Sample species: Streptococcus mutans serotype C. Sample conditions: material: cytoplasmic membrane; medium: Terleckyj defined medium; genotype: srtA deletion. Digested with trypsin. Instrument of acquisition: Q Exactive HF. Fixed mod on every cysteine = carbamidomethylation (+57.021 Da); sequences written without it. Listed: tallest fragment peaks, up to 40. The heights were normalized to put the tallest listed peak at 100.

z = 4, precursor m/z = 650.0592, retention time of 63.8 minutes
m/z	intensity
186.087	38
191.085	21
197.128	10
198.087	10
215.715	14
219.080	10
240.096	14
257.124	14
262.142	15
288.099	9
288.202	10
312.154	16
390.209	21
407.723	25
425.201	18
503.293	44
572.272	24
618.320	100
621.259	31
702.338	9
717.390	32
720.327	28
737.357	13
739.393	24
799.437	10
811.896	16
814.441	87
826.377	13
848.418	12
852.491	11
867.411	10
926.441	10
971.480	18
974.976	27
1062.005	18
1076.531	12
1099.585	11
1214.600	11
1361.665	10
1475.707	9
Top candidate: NAASMSSPTQFNFDKGDKVFYDK - fairly confident
Elemental formula: C115H169N29O38S
Mass error: +6.6 ppm
Matched intensity: 33%
Cleavages seen: 15 of 22
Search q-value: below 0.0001
Precursor neutral mass: 2596.208 Da
Residues the ladder does not order: N1-A2, S4-M5, T9-Q10, G16-D17, K18-V19, D22-K23
Annotation: 186.087 is b2 | 974.976 is y16++ | 572.272 is y4 | 971.480 is y8 | 425.201 is y3 | 1062.005 is y18++ | 811.896 is y13++ | 262.142 is y2 | 240.096 is b3-NH3 | 257.124 is b3 | 1214.600 is y10 | 1099.585 is y9 | 867.411 is y14-NH3++ | 926.441 is y15++ | 1361.665 is y11 | 799.437 is y6 | 1475.707 is y12